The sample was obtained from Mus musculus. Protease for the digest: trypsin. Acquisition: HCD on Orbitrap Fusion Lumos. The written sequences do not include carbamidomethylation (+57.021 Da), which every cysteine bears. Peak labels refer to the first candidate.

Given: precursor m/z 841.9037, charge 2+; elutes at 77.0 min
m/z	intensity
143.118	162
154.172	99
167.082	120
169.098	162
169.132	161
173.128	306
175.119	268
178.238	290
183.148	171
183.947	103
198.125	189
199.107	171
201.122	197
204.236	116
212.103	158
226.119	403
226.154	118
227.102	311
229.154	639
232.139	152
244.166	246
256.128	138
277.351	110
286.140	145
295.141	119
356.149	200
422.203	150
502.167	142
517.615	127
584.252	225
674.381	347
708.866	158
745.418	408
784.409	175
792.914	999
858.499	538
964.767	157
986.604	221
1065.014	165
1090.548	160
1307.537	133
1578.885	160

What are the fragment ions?
792.914,precursor-H3PO4++
858.499,y8+
745.418,y7+
226.119,b3-H3PO4+
674.381,y6+
175.119,y1+
986.604,y9+
169.098,b2-H3PO4+
708.866,y13++
232.139,y2+
286.140,internal VGE

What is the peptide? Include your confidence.
S[Phospho]VGEDEKLASLLEGR
How sure: 99%

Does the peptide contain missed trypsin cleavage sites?
Yes: after K7 (1 in all).

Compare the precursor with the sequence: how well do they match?
Calculated m/z 841.9035 implies an error of +0.3 ppm.